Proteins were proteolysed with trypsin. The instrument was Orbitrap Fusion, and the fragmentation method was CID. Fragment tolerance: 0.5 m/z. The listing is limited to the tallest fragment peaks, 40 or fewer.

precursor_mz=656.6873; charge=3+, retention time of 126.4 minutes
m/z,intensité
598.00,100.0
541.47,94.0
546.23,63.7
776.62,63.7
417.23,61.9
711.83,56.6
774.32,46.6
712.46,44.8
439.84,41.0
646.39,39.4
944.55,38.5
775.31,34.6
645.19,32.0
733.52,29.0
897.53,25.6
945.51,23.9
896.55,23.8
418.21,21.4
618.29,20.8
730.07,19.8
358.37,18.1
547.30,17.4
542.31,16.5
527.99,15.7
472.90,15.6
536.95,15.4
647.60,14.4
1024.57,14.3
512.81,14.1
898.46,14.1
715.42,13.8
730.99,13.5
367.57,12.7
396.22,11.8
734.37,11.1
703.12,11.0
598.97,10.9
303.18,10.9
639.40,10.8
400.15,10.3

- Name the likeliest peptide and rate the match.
  (+304.21)-LEVSYQGLDIENQR (99%)

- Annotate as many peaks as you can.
  598.00 -> b8(2+), 541.47 -> b7(2+), 546.23 -> y4, 776.62 -> b11(2+), 417.23 -> y3, 711.83 -> b10(2+) or y12(2+), 774.32 -> y6, 646.39 -> b3, 944.55 -> y8, 733.52 -> b4, 897.53 -> b13(2+), 945.51 -> y8 iso1, 896.55 -> b5, 618.29 -> y10(2+), 472.90 -> y8(2+), 536.95 -> y9(2+), 1024.57 -> b6, 512.81 -> b6(2+), 715.42 -> b4-18, 734.37 -> b4 iso1, 703.12 -> b10-18(2+) or y12-17(2+), 303.18 -> y2, 400.15 -> y3-17